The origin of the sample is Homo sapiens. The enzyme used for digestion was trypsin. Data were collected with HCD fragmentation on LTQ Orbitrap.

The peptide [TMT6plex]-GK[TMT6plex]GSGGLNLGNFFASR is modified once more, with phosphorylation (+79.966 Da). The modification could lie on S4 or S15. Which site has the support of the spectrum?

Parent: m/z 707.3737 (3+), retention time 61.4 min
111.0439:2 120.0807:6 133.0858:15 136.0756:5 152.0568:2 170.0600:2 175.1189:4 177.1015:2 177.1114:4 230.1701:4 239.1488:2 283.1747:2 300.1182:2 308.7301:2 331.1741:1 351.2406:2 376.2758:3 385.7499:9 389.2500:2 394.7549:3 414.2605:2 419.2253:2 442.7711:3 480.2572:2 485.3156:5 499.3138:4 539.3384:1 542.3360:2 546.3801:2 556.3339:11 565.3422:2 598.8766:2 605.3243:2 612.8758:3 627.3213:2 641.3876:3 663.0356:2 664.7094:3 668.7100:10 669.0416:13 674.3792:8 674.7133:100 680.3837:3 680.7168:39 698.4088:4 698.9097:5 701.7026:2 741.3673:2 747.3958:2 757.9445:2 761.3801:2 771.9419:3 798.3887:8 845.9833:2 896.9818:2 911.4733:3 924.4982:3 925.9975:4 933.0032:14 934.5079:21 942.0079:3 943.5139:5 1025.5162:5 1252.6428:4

Agreement with y7 at 798.3887, y9 at 1025.5162 and y12 at 1252.6428 is found for S4 but not for S15. S4 bears the modification, and the peptide is [TMT6plex]-GK[TMT6plex]GS[Phospho]GGLNLGNFFASR.

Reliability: secure, 99%
Peak identities:
- 120.0807: imm F
- 175.1189: y1
- 230.1701: tag ion
- 351.2406: b3++
- 385.7499: b4-H3PO4++
- 414.2605: b5-H3PO4++
- 442.7711: b6-H3PO4++
- 480.2572: y4
- 499.3138: b7-H3PO4++
- 556.3339: b8-H3PO4++
- 605.3243: b8++
- 612.8758: b9-H3PO4++
- 627.3213: y5
- 641.3876: b10-H3PO4++
- 674.7133: precursor-H3PO4+++
- 698.4088: b11-H3PO4++
- 698.9097: b11-H3PO4++ isotope
- 701.7026: precursor-NH3+++
- 741.3673: y6
- 747.3958: b11++
- 771.9419: b12-H3PO4++
- 798.3887: y7
- 911.4733: y8
- 1025.5162: y9
- 1252.6428: y12